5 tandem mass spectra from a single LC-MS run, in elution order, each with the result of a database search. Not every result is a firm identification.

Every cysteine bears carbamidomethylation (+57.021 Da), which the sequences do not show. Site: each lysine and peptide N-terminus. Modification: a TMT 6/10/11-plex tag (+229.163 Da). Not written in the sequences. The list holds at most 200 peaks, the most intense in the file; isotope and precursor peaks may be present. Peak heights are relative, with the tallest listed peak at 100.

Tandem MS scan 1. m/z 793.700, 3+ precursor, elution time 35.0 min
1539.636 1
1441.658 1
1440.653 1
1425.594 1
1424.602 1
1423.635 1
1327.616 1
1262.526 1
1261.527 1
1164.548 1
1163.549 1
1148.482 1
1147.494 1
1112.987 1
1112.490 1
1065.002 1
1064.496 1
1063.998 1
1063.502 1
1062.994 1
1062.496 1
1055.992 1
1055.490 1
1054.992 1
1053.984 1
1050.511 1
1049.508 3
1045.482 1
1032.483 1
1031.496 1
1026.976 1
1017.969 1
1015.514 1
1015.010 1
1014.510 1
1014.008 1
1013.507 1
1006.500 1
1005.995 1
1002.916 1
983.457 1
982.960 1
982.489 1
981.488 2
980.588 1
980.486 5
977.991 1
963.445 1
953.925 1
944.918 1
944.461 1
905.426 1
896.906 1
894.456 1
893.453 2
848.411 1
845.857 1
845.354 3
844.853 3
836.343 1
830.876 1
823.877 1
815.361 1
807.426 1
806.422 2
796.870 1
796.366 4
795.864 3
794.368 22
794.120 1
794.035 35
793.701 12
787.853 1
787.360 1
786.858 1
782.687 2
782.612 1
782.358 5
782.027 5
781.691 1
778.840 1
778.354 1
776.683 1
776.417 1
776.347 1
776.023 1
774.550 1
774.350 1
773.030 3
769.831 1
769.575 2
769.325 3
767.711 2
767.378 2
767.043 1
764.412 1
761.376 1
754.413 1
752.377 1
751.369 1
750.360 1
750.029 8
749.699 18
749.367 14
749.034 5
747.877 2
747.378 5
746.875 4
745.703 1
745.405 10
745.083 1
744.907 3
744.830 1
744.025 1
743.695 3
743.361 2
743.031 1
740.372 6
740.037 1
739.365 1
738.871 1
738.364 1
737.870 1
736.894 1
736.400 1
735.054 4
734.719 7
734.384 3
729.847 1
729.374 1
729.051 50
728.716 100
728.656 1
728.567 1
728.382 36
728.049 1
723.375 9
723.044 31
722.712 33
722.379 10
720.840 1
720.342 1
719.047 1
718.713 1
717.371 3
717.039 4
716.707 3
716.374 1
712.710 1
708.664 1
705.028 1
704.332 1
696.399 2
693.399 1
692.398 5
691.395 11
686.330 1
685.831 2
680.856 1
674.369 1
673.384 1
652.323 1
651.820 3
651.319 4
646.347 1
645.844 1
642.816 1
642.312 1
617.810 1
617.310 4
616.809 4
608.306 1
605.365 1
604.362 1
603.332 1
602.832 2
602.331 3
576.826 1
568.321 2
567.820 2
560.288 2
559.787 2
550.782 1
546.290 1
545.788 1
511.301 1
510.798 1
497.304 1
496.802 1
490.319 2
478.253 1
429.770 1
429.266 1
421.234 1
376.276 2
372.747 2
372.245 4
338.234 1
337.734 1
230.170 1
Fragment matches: 376.276: y1; 490.319: y2; 604.362: y3; 691.395: y4; 806.422: y5; 893.453: y6; 980.486: y7; 1147.494: y8; 1261.527: y9; 1424.602: y10; 421.234: b3 2+; 478.253: b4 2+; 559.787: b5 2+; 616.809: b6 2+; 844.853: b10 2+; 673.384: y4-H2O; 674.369: y4-NH3; 1049.508: y8-H3PO4; 1163.549: y9-H3PO4; 1440.653: y11-H3PO4; 982.960: y13-H2O 2+; 372.245: b3-H3PO4 2+; 429.266: b4-H3PO4 2+; 510.798: b5-H3PO4 2+; 550.782: b5-H2O 2+; 567.820: b6-H3PO4 2+; 651.319: b7-H3PO4 2+; 795.864: b10-H3PO4 2+; 836.343: b10-NH3 2+; 793.701: precursor 3+; 230.170: cleaved tag; 372.747: b3-H3PO4 2+ iso1; 429.770: b4-H3PO4 2+ iso1; 511.301: b5-H3PO4 2+ iso1; 560.288: b5 2+ iso1; 568.321: b6-H3PO4 2+ iso1; 605.365: y3 iso1; 617.310: b6 2+ iso1; 617.810: b6 2+ iso2; 651.820: b7-H3PO4 2+ iso1; 652.323: b7-H3PO4 2+ iso2; 692.398: y4 iso1; 693.399: y4 iso2; 796.366: b10-H3PO4 2+ iso1; 796.870: b10-H3PO4 2+ iso2; 807.426: y5 iso1; 845.354: b10 2+ iso1; 845.857: b10 2+ iso2; 894.456: y6 iso1; 981.488: y7 iso1; 982.489: y7 iso2; 983.457: y13-H2O 2+ iso1; 1050.511: y8-H3PO4 iso1; 1164.548: y9-H3PO4 iso1; 1262.526: y9 iso1; 1425.594: y10 iso1; 1441.658: y11-H3PO4 iso1
Top hit: S(+79.97)KSNYNS(+79.97)SSDSNNK
Est. probability: 60%
Lower-ranked matches: SKS(+79.97)NYNS(+79.97)SSDSNNK, probability 35%
The site of the modification is ambiguous.

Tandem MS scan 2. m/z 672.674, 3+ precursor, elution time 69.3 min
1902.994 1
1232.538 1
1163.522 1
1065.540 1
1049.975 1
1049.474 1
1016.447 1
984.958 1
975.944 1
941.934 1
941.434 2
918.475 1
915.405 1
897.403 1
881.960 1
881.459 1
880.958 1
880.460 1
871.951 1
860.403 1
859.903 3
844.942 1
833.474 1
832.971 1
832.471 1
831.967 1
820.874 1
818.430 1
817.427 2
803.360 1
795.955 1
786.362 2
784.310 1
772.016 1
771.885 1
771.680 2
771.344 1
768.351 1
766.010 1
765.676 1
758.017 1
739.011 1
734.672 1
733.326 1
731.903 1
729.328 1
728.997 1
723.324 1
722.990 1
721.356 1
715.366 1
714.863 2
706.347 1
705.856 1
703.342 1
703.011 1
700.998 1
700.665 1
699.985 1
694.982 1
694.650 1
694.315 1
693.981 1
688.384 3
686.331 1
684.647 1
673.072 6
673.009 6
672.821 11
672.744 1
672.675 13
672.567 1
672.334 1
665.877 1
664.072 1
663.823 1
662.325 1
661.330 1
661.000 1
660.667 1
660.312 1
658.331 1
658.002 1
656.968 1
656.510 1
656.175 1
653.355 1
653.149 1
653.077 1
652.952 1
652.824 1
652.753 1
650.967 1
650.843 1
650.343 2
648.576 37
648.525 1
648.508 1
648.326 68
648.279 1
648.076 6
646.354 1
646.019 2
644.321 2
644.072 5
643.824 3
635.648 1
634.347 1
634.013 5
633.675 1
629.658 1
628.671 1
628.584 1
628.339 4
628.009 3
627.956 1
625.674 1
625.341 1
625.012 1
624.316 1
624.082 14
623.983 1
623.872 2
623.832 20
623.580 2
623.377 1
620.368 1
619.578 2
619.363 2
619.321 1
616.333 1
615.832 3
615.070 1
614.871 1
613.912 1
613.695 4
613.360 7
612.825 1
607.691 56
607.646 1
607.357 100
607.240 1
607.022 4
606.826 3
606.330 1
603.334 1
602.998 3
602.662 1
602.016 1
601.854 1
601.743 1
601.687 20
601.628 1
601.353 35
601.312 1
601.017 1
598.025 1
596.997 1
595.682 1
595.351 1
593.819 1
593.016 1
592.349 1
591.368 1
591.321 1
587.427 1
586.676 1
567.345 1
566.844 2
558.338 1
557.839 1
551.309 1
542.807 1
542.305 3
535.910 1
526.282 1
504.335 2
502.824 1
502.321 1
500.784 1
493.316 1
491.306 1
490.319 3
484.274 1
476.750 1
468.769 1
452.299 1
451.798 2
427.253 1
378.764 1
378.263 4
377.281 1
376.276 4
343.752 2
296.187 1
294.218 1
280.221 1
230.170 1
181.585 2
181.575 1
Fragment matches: 376.276: y1; 490.319: y2; 619.363: y3; 786.362: y4; 915.405: y5; 1016.447: y6; 1163.522: y7; 587.427: b1; 294.218: b1 2+; 343.752: b2 2+; 427.253: b3 2+; 500.784: b4 2+; 551.309: b5 2+; 615.832: b6 2+; 820.874: b9 2+; 601.353: y3-H2O; 688.384: y4-H3PO4; 768.351: y4-H2O; 817.427: y5-H3PO4; 918.475: y6-H3PO4; 1065.540: y7-H3PO4; 1232.538: y8-H3PO4; 378.263: b3-H3PO4 2+; 451.798: b4-H3PO4 2+; 502.321: b5-H3PO4 2+; 542.305: b5-H2O 2+; 566.844: b6-H3PO4 2+; 606.826: b6-H2O 2+; 650.343: b7-H3PO4 2+; 714.863: b8-H3PO4 2+; 771.885: b9-H3PO4 2+; 672.675: precursor 3+; 230.170: cleaved tag; 377.281: y1 iso1; 378.764: b3-H3PO4 2+ iso1; 452.299: b4-H3PO4 2+ iso1; 502.824: b5-H3PO4 2+ iso1; 542.807: b5-H2O 2+ iso1; 567.345: b6-H3PO4 2+ iso1; 616.333: b6 2+ iso1; 620.368: y3 iso1; 650.843: b7-H3PO4 2+ iso1; 673.009: precursor 3+ iso1; 715.366: b8-H3PO4 2+ iso1; 818.430: y5-H3PO4 iso1
Top hit: KVS(+79.97)FTES(+79.97)ENK
Est. probability: 98%
Lower-ranked matches: nothing close

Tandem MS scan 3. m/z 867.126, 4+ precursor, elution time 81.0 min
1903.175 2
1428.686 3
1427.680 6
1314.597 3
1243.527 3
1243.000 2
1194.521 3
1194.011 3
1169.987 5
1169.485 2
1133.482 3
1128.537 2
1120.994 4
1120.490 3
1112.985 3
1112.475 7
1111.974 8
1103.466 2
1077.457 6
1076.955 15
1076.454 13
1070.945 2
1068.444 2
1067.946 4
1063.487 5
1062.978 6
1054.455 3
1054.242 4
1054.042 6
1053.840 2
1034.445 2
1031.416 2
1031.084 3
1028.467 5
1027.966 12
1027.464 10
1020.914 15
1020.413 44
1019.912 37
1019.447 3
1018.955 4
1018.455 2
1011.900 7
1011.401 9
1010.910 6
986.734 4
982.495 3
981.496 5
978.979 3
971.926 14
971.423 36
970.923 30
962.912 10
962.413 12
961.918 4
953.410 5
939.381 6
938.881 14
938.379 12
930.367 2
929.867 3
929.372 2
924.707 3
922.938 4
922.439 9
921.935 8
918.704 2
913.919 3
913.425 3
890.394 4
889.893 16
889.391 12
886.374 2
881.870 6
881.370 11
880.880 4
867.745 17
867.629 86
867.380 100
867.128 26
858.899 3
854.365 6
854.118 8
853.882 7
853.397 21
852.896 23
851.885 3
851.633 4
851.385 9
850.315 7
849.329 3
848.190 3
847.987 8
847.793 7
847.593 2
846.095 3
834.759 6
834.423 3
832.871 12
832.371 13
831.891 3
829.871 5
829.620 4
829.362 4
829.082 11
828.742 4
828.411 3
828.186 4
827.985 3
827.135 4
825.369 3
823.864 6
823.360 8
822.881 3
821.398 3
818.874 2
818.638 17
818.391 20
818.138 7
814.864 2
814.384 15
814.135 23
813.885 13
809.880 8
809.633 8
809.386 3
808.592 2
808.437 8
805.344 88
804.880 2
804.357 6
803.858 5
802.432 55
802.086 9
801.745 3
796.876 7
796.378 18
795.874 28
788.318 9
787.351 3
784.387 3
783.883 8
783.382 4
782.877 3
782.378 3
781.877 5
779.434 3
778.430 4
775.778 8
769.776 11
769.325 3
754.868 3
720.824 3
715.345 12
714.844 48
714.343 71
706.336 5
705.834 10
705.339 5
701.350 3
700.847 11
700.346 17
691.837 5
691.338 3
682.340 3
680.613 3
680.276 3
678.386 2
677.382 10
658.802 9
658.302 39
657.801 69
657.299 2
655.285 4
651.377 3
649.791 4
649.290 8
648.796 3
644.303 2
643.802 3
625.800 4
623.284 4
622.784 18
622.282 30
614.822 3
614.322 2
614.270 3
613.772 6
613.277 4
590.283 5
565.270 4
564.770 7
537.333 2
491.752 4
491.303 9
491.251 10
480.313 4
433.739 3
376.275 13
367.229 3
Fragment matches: 376.275: y1; 491.303: y2; 677.382: y3; 778.430: y4; 613.772: y8 2+; 720.824: y10 2+; 938.379: y14 2+; 1019.912: y15 2+; 680.276: y15 3+; 1076.454: y16 2+; 1111.974: y17 2+; 1169.485: y18 2+; 1243.000: y19 2+; 367.229: b1; 480.313: b2; 537.333: b3; 651.377: b4; 433.739: b6 2+; 981.496: b7; 491.251: b7 2+; 1128.537: b8; 564.770: b8 2+; 622.282: b9 2+; 1314.597: b10; 657.801: b10 2+; 1427.680: b11; 714.343: b11 2+; 795.874: b12 2+; 852.896: b13 2+; 1070.945: b17 2+; 1120.490: b18 2+; 614.322: y9-H3PO4 2+; 803.858: y12-H3PO4 2+; 832.371: y13-H3PO4 2+; 889.391: y14-H3PO4 2+; 929.372: y14-H2O 2+; 929.867: y14-NH3 2+; 970.923: y15-H3PO4 2+; 1010.910: y15-H2O 2+; 1011.401: y15-NH3 2+; 1027.464: y16-H3PO4 2+; 1067.946: y16-NH3 2+; 1062.978: y17-H3PO4 2+; 1103.466: y17-NH3 2+; 1194.011: y19-H3PO4 2+; 613.277: b9-H2O 2+; 648.796: b10-H2O 2+; 649.290: b10-NH3 2+; 705.339: b11-H2O 2+; 705.834: b11-NH3 2+; 867.128: precursor 4+; 491.752: b7 2+ iso1; 565.270: b8 2+ iso1; 614.270: y8 2+ iso1; 614.822: y9-H3PO4 2+ iso1; 622.784: b9 2+ iso1; 623.284: b9 2+ iso2; 649.791: b10-NH3 2+ iso1; 658.302: b10 2+ iso1; 658.802: b10 2+ iso2; 678.386: y3 iso1; 680.613: y15 3+ iso1; 706.336: b11-NH3 2+ iso1; 714.844: b11 2+ iso1; 715.345: b11 2+ iso2; 779.434: y4 iso1; 796.378: b12 2+ iso1; 796.876: b12 2+ iso2; 804.357: y12-H3PO4 2+ iso1; 832.871: y13-H3PO4 2+ iso1; 853.397: b13 2+ iso1; 867.380: precursor 4+ iso1; 867.629: precursor 4+ iso2; 889.893: y14-H3PO4 2+ iso1; 890.394: y14-H3PO4 2+ iso2; 930.367: y14-NH3 2+ iso1; 938.881: y14 2+ iso1; 939.381: y14 2+ iso2; 971.423: y15-H3PO4 2+ iso1; 971.926: y15-H3PO4 2+ iso2; 982.495: b7 iso1; 1011.900: y15-NH3 2+ iso1; 1020.413: y15 2+ iso1; 1020.914: y15 2+ iso2; 1027.966: y16-H3PO4 2+ iso1; 1028.467: y16-H3PO4 2+ iso2; 1063.487: y17-H3PO4 2+ iso1; 1068.444: y16-NH3 2+ iso1; 1076.955: y16 2+ iso1; 1077.457: y16 2+ iso2; 1112.475: y17 2+ iso1; 1112.985: y17 2+ iso2; 1120.994: b18 2+ iso1; 1169.987: y18 2+ iso1; 1194.521: y19-H3PO4 2+ iso1; 1428.686: b11 iso1
Top hit: HIGNTNDM(+15.99)DAIYNGPS(+79.97)DVS(+79.97)HGSTWDK
Est. probability: 35%
Lower-ranked matches: HIGNTNDM(+15.99)DAIYNGPS(+79.97)DVSHGS(+79.97)TWDK, probability 35%; HIGNTNDM(+15.99)DAIYNGPSDVS(+79.97)HGS(+79.97)TWDK, probability 25%
The site of the modification is ambiguous.

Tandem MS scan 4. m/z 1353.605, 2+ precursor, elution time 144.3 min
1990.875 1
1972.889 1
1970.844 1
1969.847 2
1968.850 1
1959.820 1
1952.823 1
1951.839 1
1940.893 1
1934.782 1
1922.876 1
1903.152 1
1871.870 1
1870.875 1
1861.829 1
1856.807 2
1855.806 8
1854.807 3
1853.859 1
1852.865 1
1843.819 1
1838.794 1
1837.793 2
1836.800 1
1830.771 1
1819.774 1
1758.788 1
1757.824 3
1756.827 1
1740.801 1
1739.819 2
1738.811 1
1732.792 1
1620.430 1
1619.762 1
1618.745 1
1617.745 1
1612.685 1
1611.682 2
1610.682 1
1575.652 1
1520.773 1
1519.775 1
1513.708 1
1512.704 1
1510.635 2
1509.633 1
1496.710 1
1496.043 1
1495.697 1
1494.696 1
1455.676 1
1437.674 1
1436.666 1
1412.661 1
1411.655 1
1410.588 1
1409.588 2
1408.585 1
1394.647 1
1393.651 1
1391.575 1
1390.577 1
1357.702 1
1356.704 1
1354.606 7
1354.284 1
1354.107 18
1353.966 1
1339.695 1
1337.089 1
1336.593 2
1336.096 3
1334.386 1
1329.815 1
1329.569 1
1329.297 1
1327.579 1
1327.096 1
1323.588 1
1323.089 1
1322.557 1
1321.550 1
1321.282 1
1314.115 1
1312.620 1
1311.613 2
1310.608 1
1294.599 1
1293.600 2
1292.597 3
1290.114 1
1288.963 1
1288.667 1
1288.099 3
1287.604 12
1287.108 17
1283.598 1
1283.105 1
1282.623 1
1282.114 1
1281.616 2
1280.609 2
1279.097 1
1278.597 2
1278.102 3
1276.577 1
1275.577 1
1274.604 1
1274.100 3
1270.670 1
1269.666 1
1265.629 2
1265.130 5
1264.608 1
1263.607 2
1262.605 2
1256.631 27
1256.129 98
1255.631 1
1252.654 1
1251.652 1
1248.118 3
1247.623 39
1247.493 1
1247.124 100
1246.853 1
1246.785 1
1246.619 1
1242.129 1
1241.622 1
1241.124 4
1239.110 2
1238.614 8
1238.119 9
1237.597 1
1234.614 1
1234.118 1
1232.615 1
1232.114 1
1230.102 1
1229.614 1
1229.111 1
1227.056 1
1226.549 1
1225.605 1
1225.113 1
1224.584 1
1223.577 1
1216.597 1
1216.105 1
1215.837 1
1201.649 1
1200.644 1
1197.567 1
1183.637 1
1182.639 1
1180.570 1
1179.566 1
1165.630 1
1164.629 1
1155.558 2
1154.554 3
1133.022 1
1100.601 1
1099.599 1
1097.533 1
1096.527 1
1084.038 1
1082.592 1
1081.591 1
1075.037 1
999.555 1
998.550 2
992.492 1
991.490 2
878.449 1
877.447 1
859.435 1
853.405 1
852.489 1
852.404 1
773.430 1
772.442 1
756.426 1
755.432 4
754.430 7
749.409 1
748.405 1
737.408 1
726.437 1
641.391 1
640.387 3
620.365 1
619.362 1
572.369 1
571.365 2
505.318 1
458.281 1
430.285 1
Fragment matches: 505.318: y2; 619.362: y3; 748.405: y4; 877.447: y5; 991.490: y6; 1154.554: y7; 1321.550: y8; 1408.585: y9; 1509.633: y10; 1610.682: y11; 1854.807: y13; 1968.850: y14; 458.281: b2; 571.365: b3; 852.404: b5; 1096.527: b7; 1197.567: b8; 859.435: y5-H2O; 1223.577: y8-H3PO4; 1310.608: y9-H3PO4; 1390.577: y9-H2O; 1411.655: y10-H3PO4; 1512.704: y11-H3PO4; 1756.827: y13-H3PO4; 1836.800: y13-H2O; 1870.875: y14-H3PO4; 640.387: b4-H3PO4; 754.430: b5-H3PO4; 998.550: b7-H3PO4; 1099.599: b8-H3PO4; 1179.566: b8-H2O; 1200.644: b9-H3PO4; 1280.609: b9-H2O; 1617.745: b12-H3PO4; 430.285: a2; 572.369: b3 iso1; 620.365: y3 iso1; 641.391: b4-H3PO4 iso1; 749.409: y4 iso1; 755.432: b5-H3PO4 iso1; 853.405: b5 iso1; 878.449: y5 iso1; 992.492: y6 iso1; 999.555: b7-H3PO4 iso1; 1097.533: b7 iso1; 1100.601: b8-H3PO4 iso1; 1155.558: y7 iso1; 1180.570: b8-H2O iso1; 1224.584: y8-H3PO4 iso1; 1281.616: b9-H2O iso1; 1282.623: b9-H2O iso2; 1311.613: y9-H3PO4 iso1; 1312.620: y9-H3PO4 iso2; 1322.557: y8 iso1; 1391.575: y9-H2O iso1; 1409.588: y9 iso1; 1410.588: y9 iso2; 1412.661: y10-H3PO4 iso1; 1510.635: y10 iso1; 1513.708: y11-H3PO4 iso1; 1611.682: y11 iso1; 1612.685: y11 iso2; 1618.745: b12-H3PO4 iso1; 1619.762: b12-H3PO4 iso2; 1837.793: y13-H2O iso1; 1838.794: y13-H2O iso2
Top hit: DILS(+79.97)NPFTTSS(+79.97)YNEENEK
Est. probability: 85%
Lower-ranked matches: nothing close

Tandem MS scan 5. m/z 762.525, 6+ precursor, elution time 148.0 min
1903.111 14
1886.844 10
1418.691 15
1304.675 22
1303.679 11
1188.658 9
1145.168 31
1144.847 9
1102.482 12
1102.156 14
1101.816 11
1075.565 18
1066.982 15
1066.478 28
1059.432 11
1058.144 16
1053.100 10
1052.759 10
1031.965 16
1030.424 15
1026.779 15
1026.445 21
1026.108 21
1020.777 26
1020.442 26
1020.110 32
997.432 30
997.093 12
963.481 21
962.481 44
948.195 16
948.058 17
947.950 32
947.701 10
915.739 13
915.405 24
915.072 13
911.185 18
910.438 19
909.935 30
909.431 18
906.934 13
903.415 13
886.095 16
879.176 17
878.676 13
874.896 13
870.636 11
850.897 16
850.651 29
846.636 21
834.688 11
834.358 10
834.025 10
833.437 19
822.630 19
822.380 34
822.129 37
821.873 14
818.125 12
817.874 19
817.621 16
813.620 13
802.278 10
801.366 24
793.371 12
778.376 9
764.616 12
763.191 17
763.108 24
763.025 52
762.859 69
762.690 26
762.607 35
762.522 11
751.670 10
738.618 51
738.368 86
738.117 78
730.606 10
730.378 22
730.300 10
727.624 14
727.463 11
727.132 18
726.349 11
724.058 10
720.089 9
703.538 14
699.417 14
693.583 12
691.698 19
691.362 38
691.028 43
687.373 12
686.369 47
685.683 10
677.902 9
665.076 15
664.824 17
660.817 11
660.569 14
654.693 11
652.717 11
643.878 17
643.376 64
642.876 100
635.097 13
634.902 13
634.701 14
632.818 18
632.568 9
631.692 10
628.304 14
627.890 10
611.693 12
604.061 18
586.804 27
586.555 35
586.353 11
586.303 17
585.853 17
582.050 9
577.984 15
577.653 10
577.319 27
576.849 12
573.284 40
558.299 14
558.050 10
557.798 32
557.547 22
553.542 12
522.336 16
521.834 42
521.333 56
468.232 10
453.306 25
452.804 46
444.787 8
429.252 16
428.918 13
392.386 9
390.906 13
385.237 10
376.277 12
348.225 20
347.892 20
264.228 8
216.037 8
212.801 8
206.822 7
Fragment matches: 376.277: y1; 452.804: y4 2+; 521.333: y5 2+; 347.892: y5 3+; 585.853: y6 2+; 390.906: y6 3+; 642.876: y7 2+; 428.918: y7 3+; 699.417: y8 2+; 577.319: y11 3+; 691.028: y14 3+; 573.284: b3; 686.369: b4; 833.437: b5; 962.481: b6; 1075.565: b7; 1188.658: b8; 1303.679: b9; 1418.691: b10; 909.431: b13 2+; 834.025: b18 3+; 576.849: y6-H2O 2+; 762.522: precursor 6+; 348.225: y5 3+ iso1; 429.252: y7 3+ iso1; 453.306: y4 2+ iso1; 521.834: y5 2+ iso1; 522.336: y5 2+ iso2; 577.653: y11 3+ iso1; 577.984: y11 3+ iso2; 586.353: y6 2+ iso1; 643.376: y7 2+ iso1; 643.878: y7 2+ iso2; 687.373: b4 iso1; 691.362: y14 3+ iso1; 691.698: y14 3+ iso2; 762.690: precursor 6+ iso1; 762.859: precursor 6+ iso2; 763.025: precursor 6+ iso3; 834.358: b18 3+ iso1; 834.688: b18 3+ iso2; 909.935: b13 2+ iso1; 910.438: b13 2+ iso2; 963.481: b6 iso1
Top hit: NNDIFEILDDHFDEDS(+79.97)DRPEDMNSINEHGNKK
Est. probability: 55%
Lower-ranked matches: NNDIFEILDDHFDEDSDRPEDMNS(+79.97)INEHGNKK, probability 45%
The site of the modification is ambiguous.

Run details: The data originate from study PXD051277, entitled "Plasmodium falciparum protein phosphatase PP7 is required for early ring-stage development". The biological material was derived from Plasmodium falciparum 3D7. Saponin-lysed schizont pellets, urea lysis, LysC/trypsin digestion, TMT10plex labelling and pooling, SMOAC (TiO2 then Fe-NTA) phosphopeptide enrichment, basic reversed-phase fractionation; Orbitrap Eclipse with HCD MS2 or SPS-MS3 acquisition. Conditions of this sample: strain: 3D7 DiCre PP7-HA:loxP; material: schizonts (saponin-lysed parasite pellet); medium: RPMI 1640 with Albumax II in human erythrocytes; extract: SMOAC phosphopeptide enrichment, basic reversed-phase fractionation; tmt channels: vehicle (DMSO) vs rapamycin-induced PP7 disruption, 5 each; fraction: fraction 4. Digestion was done with trypsin. The spectra come from Orbitrap Eclipse, and fragmentation was by CID.